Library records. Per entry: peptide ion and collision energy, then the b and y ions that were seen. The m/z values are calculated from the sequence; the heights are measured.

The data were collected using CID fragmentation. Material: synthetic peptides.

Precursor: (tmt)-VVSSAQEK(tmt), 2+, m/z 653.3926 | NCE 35
329.239 : 57 [b(1)]
352.711 : 2 [y(4) 2+]
376.276 : 46 [y(1)]
428.307 : 47 [b(2)]
489.277 : 5 [y(7) 2+]
505.318 : 20 [y(2)]
515.339 : 22 [b(3)]
602.371 : 17 [b(4)]
633.377 : 18 [y(3)]
673.408 : 14 [b(5)]
704.414 : 21 [y(4)]
791.446 : 30 [y(5)]
801.467 : 13 [b(6)]
878.478 : 80 [y(6)]
930.509 : 42 [b(7)]
977.547 : 100 [y(7)]

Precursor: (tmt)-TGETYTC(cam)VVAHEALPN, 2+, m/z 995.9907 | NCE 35
343.198 : 2 [y(3)]
414.235 : 2 [y(4)]
618.330 : 4 [b(4)]
687.330 : 1 [y(12) 2+]
724.856 : 7 [b(11) 2+]
737.853 : 2 [y(13) 2+]
751.373 : 2 [y(7)]
781.393 : 1 [b(5)]
789.377 : 32 [b(12) 2+]
802.375 : 1 [y(14) 2+]
824.896 : 86 [b(13) 2+]
850.442 : 1 [y(8)]
881.438 : 100 [b(14) 2+]
929.964 : 19 [b(15) 2+]
1042.471 : 2 [b(7)]
1141.540 : 3 [b(8)]
1240.608 : 7 [b(9)]
1311.645 : 9 [b(10)]
1448.704 : 1 [b(11)]
1648.784 : 1 [b(13)]
1761.868 : 1 [b(14)]

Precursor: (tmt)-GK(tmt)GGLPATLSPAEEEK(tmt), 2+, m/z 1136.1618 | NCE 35
376.276 : 10 [y(1)]
505.318 : 11 [y(2)]
616.832 : 7 [y(9) 2+]
634.361 : 15 [y(3)]
644.450 : 12 [b(2)]
670.919 : 3 [b(10) 2+]
700.877 : 1 [y(11) 2+]
701.471 : 6 [b(3)]
754.964 : 1 [b(12) 2+]
757.419 : 3 [y(12) 2+]
758.492 : 24 [b(4)]
763.404 : 7 [y(4)]
819.485 : 3 [b(13) 2+]
834.441 : 4 [y(5)]
871.577 : 69 [b(5)]
884.006 : 4 [b(14) 2+]
931.493 : 59 [y(6)]
948.528 : 6 [b(15) 2+]
968.629 : 2 [b(6)]
993.070 : 7 [y(15) 2+]
1018.525 : 42 [y(7)]
1039.666 : 19 [b(7)]
1140.714 : 9 [b(8)]
1232.657 : 18 [y(9)]
1253.798 : 32 [b(9)]
1303.694 : 5 [y(10)]
1340.830 : 40 [b(10)]
1400.747 : 100 [y(11)]
1508.920 : 7 [b(12)]
1513.831 : 4 [y(12)]
1570.853 : 5 [y(13)]
1627.874 : 15 [y(14)]
1637.963 : 19 [b(13)]
1767.005 : 16 [b(14)]
1896.048 : 18 [b(15)]

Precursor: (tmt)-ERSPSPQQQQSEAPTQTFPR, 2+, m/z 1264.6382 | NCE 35
359.213 : 2 [b(1)]
419.240 : 4 [y(3)]
515.314 : 8 [b(2)]
520.288 : 3 [y(4)]
567.283 : 3 [y(10) 2+]
602.346 : 5 [b(3)]
631.312 : 2 [y(11) 2+]
648.346 : 4 [y(5)]
698.363 : 1 [b(10) 2+]
699.399 : 2 [b(4)]
741.879 : 2 [b(11) 2+]
749.394 : 2 [y(6)]
759.371 : 3 [y(13) 2+]
786.431 : 7 [b(5)]
806.400 : 7 [b(12) 2+]
841.918 : 7 [b(13) 2+]
846.447 : 21 [y(7)]
871.926 : 2 [y(15) 2+]
883.484 : 2 [b(6)]
890.445 : 3 [b(14) 2+]
917.484 : 95 [y(8)]
940.969 : 6 [b(15) 2+]
963.969 : 3 [y(17) 2+]
1004.998 : 18 [b(16) 2+]
1007.485 : 1 [y(18) 2+]
1011.542 : 8 [b(7)]
1046.526 : 25 [y(9)]
1055.522 : 10 [b(17) 2+]
1085.535 : 100 [y(19) 2+]
1129.056 : 14 [b(18) 2+]
1133.559 : 13 [y(10)]
1139.601 : 12 [b(8)]
1177.582 : 17 [b(19) 2+]
1389.676 : 6 [y(12)]
1395.718 : 7 [b(10)]
1482.750 : 4 [b(11)]
1517.734 : 5 [y(13)]
1611.792 : 61 [b(12)]
1682.830 : 15 [b(13)]
1742.846 : 16 [y(15)]
1829.878 : 2 [y(16)]
1880.930 : 2 [b(15)]
1926.930 : 26 [y(17)]

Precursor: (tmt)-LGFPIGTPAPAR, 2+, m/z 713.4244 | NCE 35
343.254 : 22 [b(1)]
400.276 : 27 [b(2)]
511.299 : 16 [y(5)]
547.344 : 68 [b(3)]
612.346 : 4 [y(6)]
644.397 : 3 [b(4)]
669.368 : 17 [y(7)]
757.481 : 14 [b(5)]
782.452 : 4 [y(8)]
814.502 : 7 [b(6)]
879.505 : 100 [y(9)]
915.550 : 21 [b(7)]
1026.573 : 11 [y(10)]
1083.640 : 65 [b(9)]
1251.730 : 9 [b(11)]

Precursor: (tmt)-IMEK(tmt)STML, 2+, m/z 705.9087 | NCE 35
343.254 : 32 [b(1)]
469.265 : 4 [y(6) 2+]
474.295 : 14 [b(2)]
480.801 : 26 [b(4) 2+]
524.317 : 33 [b(5) 2+]
534.785 : 2 [y(7) 2+]
574.841 : 97 [b(6) 2+]
603.337 : 29 [b(3)]
640.361 : 100 [b(7) 2+]
808.480 : 34 [y(5)]
937.523 : 23 [y(6)]
960.595 : 2 [b(4)]
1047.627 : 2 [b(5)]
1068.563 : 67 [y(7)]
1148.675 : 1 [b(6)]

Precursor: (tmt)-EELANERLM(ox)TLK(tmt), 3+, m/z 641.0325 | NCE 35
376.276 : 50 [y(1)]
488.255 : 25 [b(2)]
489.360 : 50 [y(2)]
536.285 : 25 [b(7) 2+]
590.407 : 25 [y(3)]
781.942 : 25 [y(11) 2+]
786.419 : 50 [b(5)]
850.527 : 100 [y(5)]
915.462 : 25 [b(6)]

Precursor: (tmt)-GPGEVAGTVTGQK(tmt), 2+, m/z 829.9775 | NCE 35
376.276 : 12 [y(1)]
441.266 : 2 [b(3)]
504.334 : 12 [y(2)]
545.327 : 2 [y(9) 2+]
561.356 : 2 [y(3)]
570.308 : 4 [b(4)]
609.848 : 1 [y(10) 2+]
638.359 : 1 [y(11) 2+]
662.403 : 2 [y(4)]
669.377 : 4 [b(5)]
686.885 : 3 [y(12) 2+]
740.414 : 3 [b(6)]
761.472 : 3 [y(5)]
797.435 : 100 [b(7)]
862.520 : 1 [y(6)]
898.483 : 2 [b(8)]
919.541 : 4 [y(7)]
990.578 : 4 [y(8)]
997.552 : 2 [b(9)]
1089.646 : 2 [y(9)]
1098.599 : 1 [b(10)]
1155.621 : 13 [b(11)]
1218.689 : 2 [y(10)]
1283.679 : 5 [b(12)]
1372.763 : 1 [y(12)]

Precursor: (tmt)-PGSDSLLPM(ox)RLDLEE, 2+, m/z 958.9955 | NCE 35
384.244 : 3 [b(2)]
471.276 : 6 [b(3)]
566.289 : 1 [y(9) 2+]
586.303 : 100 [b(4)]
618.298 : 11 [y(5)]
650.350 : 5 [b(10) 2+]
673.335 : 8 [b(5)]
706.892 : 3 [b(11) 2+]
723.861 : 3 [y(12) 2+]
764.406 : 97 [b(12) 2+]
774.399 : 7 [y(6)]
786.419 : 30 [b(6)]
820.948 : 16 [b(13) 2+]
885.469 : 33 [b(14) 2+]
899.504 : 82 [b(7)]
996.556 : 2 [b(8)]
1018.487 : 27 [y(8)]
1131.571 : 6 [y(9)]
1143.592 : 2 [b(9)]
1244.656 : 2 [y(10)]
1331.688 : 42 [y(11)]
1446.714 : 3 [y(12)]
1527.804 : 2 [b(12)]
1533.746 : 1 [y(13)]
1590.768 : 1 [y(14)]

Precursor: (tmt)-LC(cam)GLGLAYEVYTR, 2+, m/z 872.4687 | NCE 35
276.167 : 2 [y(2)]
343.254 : 16 [b(1)]
415.706 : 3 [y(6) 2+]
439.230 : 4 [y(3)]
503.285 : 14 [b(2)]
507.766 : 2 [y(8) 2+]
538.298 : 26 [y(4)]
560.306 : 18 [b(3)]
621.330 : 2 [y(11) 2+]
667.341 : 6 [y(5)]
673.390 : 23 [b(4)]
701.345 : 1 [y(12) 2+]
730.412 : 31 [b(5)]
830.404 : 17 [y(6)]
843.496 : 100 [b(6)]
901.441 : 21 [y(7)]
914.533 : 44 [b(7)]
1014.525 : 11 [y(8)]
1071.547 : 43 [y(9)]
1077.596 : 14 [b(8)]
1184.631 : 10 [y(10)]
1206.639 : 43 [b(9)]
1241.652 : 27 [y(11)]
1305.707 : 19 [b(10)]
1401.683 : 40 [y(12)]
1468.771 : 8 [b(11)]
1569.818 : 8 [b(12)]

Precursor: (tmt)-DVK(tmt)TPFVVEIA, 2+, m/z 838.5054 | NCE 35
345.197 : 5 [b(1)]
444.266 : 1 [b(2)]
573.850 : 31 [b(6) 2+]
623.384 : 67 [b(7) 2+]
672.918 : 72 [b(8) 2+]
737.440 : 63 [b(9) 2+]
774.440 : 2 [y(7)]
793.982 : 100 [b(10) 2+]
801.523 : 4 [b(3)]
902.571 : 8 [b(4)]
1146.692 : 3 [b(6)]
1232.745 : 1 [y(9)]
1245.761 : 5 [b(7)]
1331.814 : 3 [y(10)]
1344.829 : 3 [b(8)]
1473.872 : 2 [b(9)]

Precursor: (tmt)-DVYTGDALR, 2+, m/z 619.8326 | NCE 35
175.119 : 7 [y(1)]
288.203 : 2 [y(2)]
345.197 : 29 [b(1)]
359.240 : 100 [y(3)]
444.266 : 16 [b(2)]
474.267 : 3 [y(4)]
531.289 : 22 [y(5)]
607.329 : 15 [b(3)]
632.336 : 4 [y(6)]
708.377 : 5 [b(4)]
765.398 : 4 [b(5)]
795.400 : 10 [y(7)]
880.425 : 59 [b(6)]
894.468 : 9 [y(8)]
951.462 : 11 [b(7)]
1064.546 : 8 [b(8)]

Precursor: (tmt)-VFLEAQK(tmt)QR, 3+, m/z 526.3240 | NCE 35
175.119 : 7 [y(1)]
303.178 : 2 [y(2)]
329.239 : 9 [b(1)]
330.721 : 2 [y(3) 2+]
430.269 : 100 [y(5) 2+]
476.307 : 10 [b(2)]
494.790 : 4 [y(6) 2+]
551.333 : 6 [y(7) 2+]
589.391 : 12 [b(3)]
624.867 : 36 [y(8) 2+]
637.897 : 14 [b(7) 2+]
660.435 : 1 [y(3)]
701.927 : 24 [b(8) 2+]
718.434 : 40 [b(4)]
788.494 : 1 [y(4)]
789.471 : 4 [b(5)]
859.531 : 1 [y(5)]